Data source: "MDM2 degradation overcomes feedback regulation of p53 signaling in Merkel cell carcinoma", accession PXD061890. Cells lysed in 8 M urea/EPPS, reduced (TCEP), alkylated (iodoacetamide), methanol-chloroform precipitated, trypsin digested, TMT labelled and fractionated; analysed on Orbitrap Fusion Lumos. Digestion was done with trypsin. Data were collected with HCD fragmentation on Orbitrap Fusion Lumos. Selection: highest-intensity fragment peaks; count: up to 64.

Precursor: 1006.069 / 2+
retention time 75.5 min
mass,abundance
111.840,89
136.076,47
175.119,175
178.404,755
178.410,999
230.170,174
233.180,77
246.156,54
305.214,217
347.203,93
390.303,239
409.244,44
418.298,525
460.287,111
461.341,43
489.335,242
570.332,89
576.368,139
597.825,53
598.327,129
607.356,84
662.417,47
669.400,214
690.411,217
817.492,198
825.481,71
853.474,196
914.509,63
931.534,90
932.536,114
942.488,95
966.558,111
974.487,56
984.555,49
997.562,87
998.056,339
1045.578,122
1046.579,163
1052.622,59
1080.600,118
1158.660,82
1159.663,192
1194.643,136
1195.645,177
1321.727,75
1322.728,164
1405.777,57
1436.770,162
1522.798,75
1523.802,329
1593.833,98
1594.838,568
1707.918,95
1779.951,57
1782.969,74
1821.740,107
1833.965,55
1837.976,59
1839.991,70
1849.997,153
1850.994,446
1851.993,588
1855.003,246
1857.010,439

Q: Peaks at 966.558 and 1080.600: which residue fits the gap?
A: With a residue mass of 114.043, asparagine (N) matches the gap of 114.042.

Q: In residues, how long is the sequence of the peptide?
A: The peptide is 15 residues long.

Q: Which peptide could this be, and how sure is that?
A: [+304.2071]-LASNYLNNPLFLTAR (confidence 0.99)

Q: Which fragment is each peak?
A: Imm-Y (136.08) | y(1) (175.12) | y(2) (246.16) | tag ion (305.21) | y(3) (347.20) | a(1) (390.30) | b(1) (418.30) | y(4) (460.29) | a(2) (461.34) | b(2) (489.34) | b(3) (576.37) | y(5) (607.36) | a(4) (662.42) | b(4) (690.41) | y(7) (817.49) | a(5) (825.48) | b(5) (853.47) | y(8)-NH3 (914.51) | y(8) (931.53) | b(6) (966.56) | prec-NH3 2+ (997.56) | y(9) (1045.58) | b(7) (1080.60) | y(10) (1158.66) | b(8) (1194.64) | b(8) isotope (1195.65) | y(11) (1321.73) | y(13) (1522.80) | y(14) (1593.83)